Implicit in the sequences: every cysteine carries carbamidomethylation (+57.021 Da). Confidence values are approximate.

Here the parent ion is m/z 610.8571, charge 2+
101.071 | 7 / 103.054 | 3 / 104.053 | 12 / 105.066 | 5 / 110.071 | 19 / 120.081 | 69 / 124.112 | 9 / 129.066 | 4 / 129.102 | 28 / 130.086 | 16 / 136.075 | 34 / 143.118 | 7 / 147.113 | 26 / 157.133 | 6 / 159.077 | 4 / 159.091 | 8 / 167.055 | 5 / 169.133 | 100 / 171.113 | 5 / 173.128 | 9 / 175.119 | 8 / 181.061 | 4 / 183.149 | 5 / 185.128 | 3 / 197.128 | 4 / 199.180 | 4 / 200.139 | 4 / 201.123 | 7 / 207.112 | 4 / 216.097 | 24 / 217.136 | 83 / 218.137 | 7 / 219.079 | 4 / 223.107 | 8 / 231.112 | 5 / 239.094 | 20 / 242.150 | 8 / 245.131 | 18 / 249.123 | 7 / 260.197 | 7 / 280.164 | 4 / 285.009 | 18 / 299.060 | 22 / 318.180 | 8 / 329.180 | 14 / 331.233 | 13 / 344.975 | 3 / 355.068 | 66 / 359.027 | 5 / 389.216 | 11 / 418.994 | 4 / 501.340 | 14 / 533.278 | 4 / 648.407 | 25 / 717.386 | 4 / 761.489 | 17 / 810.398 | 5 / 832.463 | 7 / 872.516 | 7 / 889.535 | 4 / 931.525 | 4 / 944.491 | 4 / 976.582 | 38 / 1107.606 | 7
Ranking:
1) IMSQIFGLALK, probability 0.99
Formula: C57H97N13O14S
Precursor error: -0.2 ppm
Bonds covered: 7 of 10
Measured neutral mass: 1219.700 Da
Order taken from the database: I1-M2, S3-Q4, G7-L8
Explained peaks:
101.071 | 7 Q immonium / 103.054 | 3 ? / 104.053 | 12 M immonium / 105.066 | 5 ? / 110.071 | 19 ? / 120.081 | 69 F immonium / 124.112 | 9 ? / 129.066 | 4 ? / 129.102 | 28 y1-H2O / 130.086 | 16 y1-NH3 / 136.075 | 34 ? / 143.118 | 7 ? / 147.113 | 26 y1 / 157.133 | 6 ? / 159.077 | 4 ? / 159.091 | 8 ? / 167.055 | 5 ? / 169.133 | 100 ? / 171.113 | 5 ? / 173.128 | 9 ? / 175.119 | 8 ? / 181.061 | 4 ? / 183.149 | 5 ? / 185.128 | 3 ? / 197.128 | 4 ? / 199.180 | 4 ? / 200.139 | 4 ? / 201.123 | 7 ? / 207.112 | 4 ? / 216.097 | 24 ? / 217.136 | 83 a2 / 218.137 | 7 a2 13C / 219.079 | 4 ? / 223.107 | 8 ? / 231.112 | 5 ? / 239.094 | 20 ? / 242.150 | 8 internal-GLA / 245.131 | 18 b2 / 249.123 | 7 ? / 260.197 | 7 y2 / 280.164 | 4 ? / 285.009 | 18 ? / 299.060 | 22 ? / 318.180 | 8 internal-IFG / 329.180 | 14 internal-SQI / 331.233 | 13 y3 / 344.975 | 3 ? / 355.068 | 66 ? / 359.027 | 5 ? / 389.216 | 11 internal-QIF / 418.994 | 4 ? / 501.340 | 14 y5 / 533.278 | 4 ? / 648.407 | 25 y6 / 717.386 | 4 ? / 761.489 | 17 y7 / 810.398 | 5 ? / 832.463 | 7 ? / 872.516 | 7 y8-NH3 / 889.535 | 4 ? / 931.525 | 4 ? / 944.491 | 4 b9-NH3 / 976.582 | 38 y9 / 1107.606 | 7 ?

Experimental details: Digestion protease: trypsin. Measured on Q Exactive. These are deconvoluted peaks, so an ion of higher charge, the precursor included, can appear at its 1+ m/z.